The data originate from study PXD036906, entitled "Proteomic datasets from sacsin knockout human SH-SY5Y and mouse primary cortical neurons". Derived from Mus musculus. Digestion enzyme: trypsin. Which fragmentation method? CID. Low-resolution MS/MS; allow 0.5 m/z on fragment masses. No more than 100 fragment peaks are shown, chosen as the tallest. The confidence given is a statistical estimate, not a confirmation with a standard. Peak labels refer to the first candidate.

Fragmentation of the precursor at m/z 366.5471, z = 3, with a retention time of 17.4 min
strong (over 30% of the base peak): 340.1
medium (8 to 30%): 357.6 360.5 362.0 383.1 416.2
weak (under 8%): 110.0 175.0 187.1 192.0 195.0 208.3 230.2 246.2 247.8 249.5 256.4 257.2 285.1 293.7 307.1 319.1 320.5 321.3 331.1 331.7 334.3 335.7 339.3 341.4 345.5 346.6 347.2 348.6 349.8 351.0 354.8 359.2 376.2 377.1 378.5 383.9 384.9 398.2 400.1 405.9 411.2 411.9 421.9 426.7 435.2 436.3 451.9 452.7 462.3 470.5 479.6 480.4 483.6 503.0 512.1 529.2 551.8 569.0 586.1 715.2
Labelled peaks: 175.0 y1, 246.2 y2, 360.5 precursor-H2O³⁺, 383.1 y3, 383.9 y3 isotope, 416.2 b2, 426.7 b6²⁺, 512.1 y4, 529.2 b3, 569.0 y5, 586.1 b4, 715.2 b5
Best candidate: (+229.16)-VSLGEHAR
Confidence in the match: very strong
Alternatives: nothing close
Modified residues: a TMT 6/10/11-plex tag on the N-terminus | Formula: C44[13C]4H81N14[15N]O14 | Calculated monoisotopic mass: 1096.6192 Da | Precursor mass error: +0.2 ppm | Backbone bonds with an ion: 6 of 7 | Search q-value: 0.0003 | Measured neutral mass: 1096.619 Da | Order taken from the database: V1-S2